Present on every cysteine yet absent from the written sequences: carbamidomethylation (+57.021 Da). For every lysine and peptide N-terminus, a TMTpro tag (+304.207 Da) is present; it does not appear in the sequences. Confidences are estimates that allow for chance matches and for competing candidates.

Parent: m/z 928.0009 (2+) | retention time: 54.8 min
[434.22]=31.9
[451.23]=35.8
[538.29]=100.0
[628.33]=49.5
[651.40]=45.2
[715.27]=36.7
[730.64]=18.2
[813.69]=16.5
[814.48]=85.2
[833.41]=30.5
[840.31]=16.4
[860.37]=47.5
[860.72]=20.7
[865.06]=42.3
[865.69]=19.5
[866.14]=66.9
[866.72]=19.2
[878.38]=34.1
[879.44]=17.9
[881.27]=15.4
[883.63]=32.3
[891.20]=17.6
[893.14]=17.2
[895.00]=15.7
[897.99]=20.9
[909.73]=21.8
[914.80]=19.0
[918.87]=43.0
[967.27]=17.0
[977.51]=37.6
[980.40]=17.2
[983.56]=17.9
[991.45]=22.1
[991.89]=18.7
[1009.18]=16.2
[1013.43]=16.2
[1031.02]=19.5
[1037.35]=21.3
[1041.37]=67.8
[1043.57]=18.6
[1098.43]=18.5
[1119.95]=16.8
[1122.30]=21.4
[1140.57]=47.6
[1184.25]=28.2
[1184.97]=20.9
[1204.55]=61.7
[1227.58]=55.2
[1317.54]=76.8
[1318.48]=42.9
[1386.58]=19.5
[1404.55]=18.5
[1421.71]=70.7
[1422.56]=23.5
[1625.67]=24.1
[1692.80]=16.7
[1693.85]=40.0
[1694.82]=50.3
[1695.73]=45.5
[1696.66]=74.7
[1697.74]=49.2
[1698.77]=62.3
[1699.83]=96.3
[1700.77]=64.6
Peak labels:
m/z 451.23: y1 +K
m/z 538.29: y2 +S
m/z 651.40: y3 +I
m/z 814.48: y4 +Y
m/z 977.51: y5 +Y
m/z 1140.57: y6 +Y
m/z 1227.58: y7 +S
m/z 1421.71: y9 +GH
m/z 434.22: b1 +E
m/z 628.33: b3 +GH
m/z 715.27: b4 +S
m/z 878.38: b5 +Y
m/z 1041.37: b6 +Y
m/z 1204.55: b7 +Y
m/z 1317.54: b8 +I
m/z 1404.55: b9 +S
m/z 860.37: b5-H2O
m/z 1386.58: b9-H2O
m/z 1013.43: a6
m/z 918.87: p-H2O^2
m/z 879.44: b5 13C
m/z 1318.48: b8 13C
m/z 1422.56: y9 13C
Leading candidate: EGHSYYYISK, probability 99%
PTMs: only the fixed ones
Molecular formula: C74[13C]14H129N15[15N]4O24
Calculated mass: 1853.9809 Da
Intensity explained: 47%
Backbone bonds with an ion: 8 of 9
Observed mass: 1853.987 Da
Residues whose order the peaks leave open: G2-H3

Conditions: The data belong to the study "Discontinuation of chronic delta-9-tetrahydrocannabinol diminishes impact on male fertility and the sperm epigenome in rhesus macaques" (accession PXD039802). The sample was sourced from Macaca mulatta. Adult male rhesus macaques consumed daily THC edibles with stepwise dose increases, then stopped THC; each animal served as its own control. Seminal fluid was sampled before THC, at moderate and heavy THC doses, and after discontinuation, and compared by TMT quantitative proteomics. Sample details: run type: fraction series; material: seminal fluid; mixed conditions: pre-THC, moderate THC, heavy THC and post-discontinuation samples plus pooled reference. Proteolysis was carried out with trypsin. What were the spectra measured on? Orbitrap Fusion. Fragment masses are of low resolution, good to about 0.5 m/z.